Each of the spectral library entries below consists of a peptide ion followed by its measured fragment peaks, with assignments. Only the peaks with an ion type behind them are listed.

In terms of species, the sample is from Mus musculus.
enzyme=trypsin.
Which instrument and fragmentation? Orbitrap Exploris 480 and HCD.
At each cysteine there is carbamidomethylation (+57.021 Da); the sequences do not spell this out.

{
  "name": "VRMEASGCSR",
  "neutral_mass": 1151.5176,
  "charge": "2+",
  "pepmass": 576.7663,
  "peaks": [[104.052,62,"imm. M"],[112.087,209,"imm. R-NH3"],[133.043,120,"imm. C(cam)"],[157.109,51,"y1-H2O"],[158.093,160,"y1-NH3"],[175.119,295,"y1"],[239.150,881,"b2-NH3"],[245.125,179,"y2-NH3"],[256.176,189,"b2"],[262.148,98,"y2"],[332.128,44,"int. MEA"],[370.192,69,"b3-NH3"],[405.157,57,"y3-NH3"],[479.201,116,"y4"],[499.230,78,"b4-NH3"],[516.261,272,"b4"],[518.719,324,"y9-NH3++"],[527.230,131,"y9++"],[566.234,300,"y5"],[567.761,310,"parent-H2O++"],[568.253,368,"parent-NH3++"],[587.296,108,"b5"],[637.274,565,"y6"],[646.333,55,"a6"],[674.330,110,"b6"],[703.354,49,"a7"],[731.348,234,"b7"],[748.299,53,"y7-H2O"],[766.313,413,"y7"],[863.387,159,"a8"],[891.378,203,"b8"],[897.356,999,"y8"],[950.418,155,"a9"],[978.410,104,"b9"],[1036.428,240,"y9-NH3"]]
}
ID confidence: 99%